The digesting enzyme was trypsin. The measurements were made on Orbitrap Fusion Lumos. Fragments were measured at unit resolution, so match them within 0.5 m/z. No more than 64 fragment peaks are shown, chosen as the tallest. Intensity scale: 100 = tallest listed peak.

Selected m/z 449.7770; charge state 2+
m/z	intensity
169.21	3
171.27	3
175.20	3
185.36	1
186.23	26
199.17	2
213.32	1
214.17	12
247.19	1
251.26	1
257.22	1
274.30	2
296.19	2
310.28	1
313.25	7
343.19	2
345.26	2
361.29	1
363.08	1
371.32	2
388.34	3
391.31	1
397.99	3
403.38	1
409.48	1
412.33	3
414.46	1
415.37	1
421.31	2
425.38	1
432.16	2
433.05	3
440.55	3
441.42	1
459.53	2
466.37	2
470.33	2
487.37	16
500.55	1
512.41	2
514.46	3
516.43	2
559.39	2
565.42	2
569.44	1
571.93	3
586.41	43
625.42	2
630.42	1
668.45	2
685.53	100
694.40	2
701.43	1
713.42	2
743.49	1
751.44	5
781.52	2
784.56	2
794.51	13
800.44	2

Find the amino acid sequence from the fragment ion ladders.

A precursor at m/z 449.7770 with charge 2+ means a neutral mass of 897.539 Da.

The y-ion series, read from the C-terminus, with a start of 19.018 (water plus a proton):
y1 175.20: +156.18 = R
y2 274.30: +99.10 = V
y3 388.34: +114.04 = N
y4 487.37: +99.03 = V
y5 586.41: +99.04 = V
y6 685.53: +99.12 = V
From the end of the y ladder to the whole peptide (MH+): 213.02 = possibly G + R, or N + V

From the N-terminus, the b series, with one proton (1.007) as its origin:
b2 214.17: +213.16 = possibly G + R, or N + V
b3 313.25: +99.08 = V
b4 412.33: +99.08 = V
b6 625.42: +213.09 = possibly G + R, or N + V
Gap between the last b ion and the whole peptide (MH+, less water): 255.12 = possibly R + V

Together the steps give <gap 213.16>VVVNVR, with each open stretch written as its mass.

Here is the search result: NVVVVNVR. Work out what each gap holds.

The gap of 213.16 is NV, calculated 213.111.
The peptide's calculated mass is 897.540 Da.

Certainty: very strong
Fragment matches: 175.20 y1; 274.30 y2; 388.34 y3; 487.37 y4; 586.41 y5; 685.53 y6; 214.17 b2; 313.25 b3; 412.33 b4; 625.42 b6; 371.32 y3-NH3; 186.23 a2